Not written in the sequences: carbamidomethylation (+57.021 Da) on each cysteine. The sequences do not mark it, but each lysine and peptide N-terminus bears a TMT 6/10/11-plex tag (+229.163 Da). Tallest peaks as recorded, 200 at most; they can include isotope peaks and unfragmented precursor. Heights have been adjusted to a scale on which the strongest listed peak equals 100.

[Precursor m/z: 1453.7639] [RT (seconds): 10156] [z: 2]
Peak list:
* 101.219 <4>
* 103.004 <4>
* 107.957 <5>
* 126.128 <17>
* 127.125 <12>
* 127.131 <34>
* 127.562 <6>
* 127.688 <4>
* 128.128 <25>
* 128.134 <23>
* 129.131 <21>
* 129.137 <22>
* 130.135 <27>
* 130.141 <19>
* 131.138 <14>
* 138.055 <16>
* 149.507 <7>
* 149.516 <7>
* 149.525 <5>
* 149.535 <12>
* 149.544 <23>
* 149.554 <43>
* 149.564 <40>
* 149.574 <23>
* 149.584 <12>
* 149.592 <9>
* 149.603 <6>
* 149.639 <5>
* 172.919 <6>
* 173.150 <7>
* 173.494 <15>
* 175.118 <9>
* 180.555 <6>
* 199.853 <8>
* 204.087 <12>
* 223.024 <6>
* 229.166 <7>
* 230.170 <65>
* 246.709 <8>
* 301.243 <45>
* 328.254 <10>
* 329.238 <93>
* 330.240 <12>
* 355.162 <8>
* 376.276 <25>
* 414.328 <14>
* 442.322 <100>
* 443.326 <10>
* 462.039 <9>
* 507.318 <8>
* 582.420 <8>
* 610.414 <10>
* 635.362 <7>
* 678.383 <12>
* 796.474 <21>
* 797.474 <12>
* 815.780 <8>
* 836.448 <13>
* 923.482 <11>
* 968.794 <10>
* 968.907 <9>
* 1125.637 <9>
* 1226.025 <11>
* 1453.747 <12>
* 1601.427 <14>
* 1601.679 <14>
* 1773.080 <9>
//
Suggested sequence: VIPAADLSEQISTAGTEASGTGNMK (fairly high)
Modifications: only the fixed ones | Chemical formula: C117[13C]8H210N30[15N]2O44S | Calculated monoisotopic mass: 2905.5108 Da | Error: +0.8 ppm | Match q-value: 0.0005 | Order not fixed by the main ion series: P3-A4, A5-D6, L7-E9, Q10-A18, G20-T21, G22-N23
Peak assignments:
b2 442.322
b1 329.238
tag ion 230.170
a1 301.243
reporter ion 127.131
reporter ion 130.135
reporter ion 128.128
y1 376.276
reporter ion 128.134
reporter ion 129.137
reporter ion 129.131
b6 796.474
reporter ion 130.141
reporter ion 126.128
a2 414.328
reporter ion 131.138
y6 836.448
y4 678.383
b1 iso1 330.240
reporter ion 127.125
b6 iso1 797.474
y7 923.482
b4 610.414
b2 iso1 443.326
b9 1125.637
y2 507.318
int PAAD 355.162
a4 582.420

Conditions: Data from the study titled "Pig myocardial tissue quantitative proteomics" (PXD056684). The sample derives from Sus scrofa domesticus. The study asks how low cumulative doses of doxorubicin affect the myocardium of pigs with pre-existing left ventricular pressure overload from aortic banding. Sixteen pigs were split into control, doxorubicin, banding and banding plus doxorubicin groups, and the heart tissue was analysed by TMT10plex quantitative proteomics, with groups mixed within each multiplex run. Experimental condition: strain: Large White; material: myocardial tissue. Protease: trypsin. Fragmentation was carried out by HCD, with Orbitrap Fusion as the instrument.